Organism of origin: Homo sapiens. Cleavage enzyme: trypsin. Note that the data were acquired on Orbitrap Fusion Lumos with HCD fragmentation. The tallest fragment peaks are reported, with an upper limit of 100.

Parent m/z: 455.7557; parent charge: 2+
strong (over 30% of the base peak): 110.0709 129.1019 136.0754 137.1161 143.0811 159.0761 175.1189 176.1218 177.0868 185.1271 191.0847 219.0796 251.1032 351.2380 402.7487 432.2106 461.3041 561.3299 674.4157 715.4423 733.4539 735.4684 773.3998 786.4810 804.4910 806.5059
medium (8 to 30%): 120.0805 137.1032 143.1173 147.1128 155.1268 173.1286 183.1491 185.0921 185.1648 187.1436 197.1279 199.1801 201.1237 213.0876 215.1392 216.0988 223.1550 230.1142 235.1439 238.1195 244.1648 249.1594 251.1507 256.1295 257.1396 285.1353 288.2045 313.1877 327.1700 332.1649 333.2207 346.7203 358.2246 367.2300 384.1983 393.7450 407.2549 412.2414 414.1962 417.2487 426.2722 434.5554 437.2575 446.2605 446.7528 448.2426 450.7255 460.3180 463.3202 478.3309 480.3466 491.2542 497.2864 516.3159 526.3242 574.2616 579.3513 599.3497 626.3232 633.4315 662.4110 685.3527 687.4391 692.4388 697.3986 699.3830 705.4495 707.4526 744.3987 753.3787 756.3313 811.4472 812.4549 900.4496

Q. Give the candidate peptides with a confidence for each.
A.
1) SMIIDR(+10)R(+10) (firm, 98%)

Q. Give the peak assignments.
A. y1 at 185.1271, a2 at 191.0847, b2 at 219.0796, b3 at 332.1649, y5^2+ at 346.7203, y2 at 351.2380, y6^2+ at 412.2414, precursor-H2O^2+ at 446.7528, y4 at 579.3513, y5-H2O at 674.4157, y5 at 692.4388

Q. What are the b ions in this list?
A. b2 and b3.